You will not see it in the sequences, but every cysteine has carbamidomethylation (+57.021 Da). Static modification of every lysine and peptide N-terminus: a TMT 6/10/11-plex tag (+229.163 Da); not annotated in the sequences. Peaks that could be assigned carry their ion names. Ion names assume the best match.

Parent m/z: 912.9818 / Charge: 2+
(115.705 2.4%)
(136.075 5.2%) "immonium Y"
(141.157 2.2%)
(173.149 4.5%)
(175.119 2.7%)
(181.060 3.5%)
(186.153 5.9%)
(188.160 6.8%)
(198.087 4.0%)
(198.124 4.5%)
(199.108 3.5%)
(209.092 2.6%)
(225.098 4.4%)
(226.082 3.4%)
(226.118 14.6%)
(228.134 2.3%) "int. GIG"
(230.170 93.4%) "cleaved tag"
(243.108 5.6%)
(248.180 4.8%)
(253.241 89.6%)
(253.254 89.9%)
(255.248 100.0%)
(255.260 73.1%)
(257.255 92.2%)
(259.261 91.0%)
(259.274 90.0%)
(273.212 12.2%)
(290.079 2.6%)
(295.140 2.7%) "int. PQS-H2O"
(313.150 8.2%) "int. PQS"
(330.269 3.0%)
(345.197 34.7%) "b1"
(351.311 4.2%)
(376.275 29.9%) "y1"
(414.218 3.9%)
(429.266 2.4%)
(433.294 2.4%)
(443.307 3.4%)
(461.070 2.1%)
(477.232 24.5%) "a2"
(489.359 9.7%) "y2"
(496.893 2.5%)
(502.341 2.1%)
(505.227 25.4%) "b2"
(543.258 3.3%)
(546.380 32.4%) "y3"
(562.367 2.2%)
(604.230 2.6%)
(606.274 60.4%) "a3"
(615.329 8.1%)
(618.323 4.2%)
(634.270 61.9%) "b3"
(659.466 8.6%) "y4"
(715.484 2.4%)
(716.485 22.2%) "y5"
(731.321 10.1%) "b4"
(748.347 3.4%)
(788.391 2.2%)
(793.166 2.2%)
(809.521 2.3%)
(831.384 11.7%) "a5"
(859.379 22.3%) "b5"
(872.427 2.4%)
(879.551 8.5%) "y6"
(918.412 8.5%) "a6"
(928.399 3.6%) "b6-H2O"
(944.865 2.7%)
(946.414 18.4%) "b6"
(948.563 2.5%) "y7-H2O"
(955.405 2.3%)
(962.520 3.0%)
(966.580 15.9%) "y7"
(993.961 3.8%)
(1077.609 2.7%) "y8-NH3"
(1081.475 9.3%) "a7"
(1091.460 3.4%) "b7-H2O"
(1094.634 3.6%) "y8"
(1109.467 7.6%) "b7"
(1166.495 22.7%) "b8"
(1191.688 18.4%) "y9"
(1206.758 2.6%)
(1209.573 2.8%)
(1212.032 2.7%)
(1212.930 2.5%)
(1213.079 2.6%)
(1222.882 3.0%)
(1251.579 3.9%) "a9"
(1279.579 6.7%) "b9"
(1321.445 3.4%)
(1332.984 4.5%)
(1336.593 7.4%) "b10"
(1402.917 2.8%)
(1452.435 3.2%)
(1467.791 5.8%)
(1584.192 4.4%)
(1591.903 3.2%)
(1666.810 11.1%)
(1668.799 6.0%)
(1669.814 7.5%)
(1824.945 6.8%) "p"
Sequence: DCEPQSYGIGLK - 99%
Modifications: only the fixed ones | Precursor error: -0.2 ppm | Intensity explained: 42% | Cleavages seen: 11 of 11 | Source protein: Electron transfer flavoprotein-ubiquinone oxidoreductase (MGAL_10B066742, A0A8B6ECM9) | Location: 252-263 | Species: Mytilus galloprovincialis | Residues whose order the peaks leave open: none

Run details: Source organism: Mytilus galloprovincialis. Experimental condition: material: oocytes; multiplexed conditions: seawater control, DMSO 1.5 M, ethylene glycol 1.5 M, each cryoprotectant with flash freezing or monitored slow freezing; fraction: 3. Proteolytic enzyme: trypsin. Which instrument? LTQ Orbitrap Elite.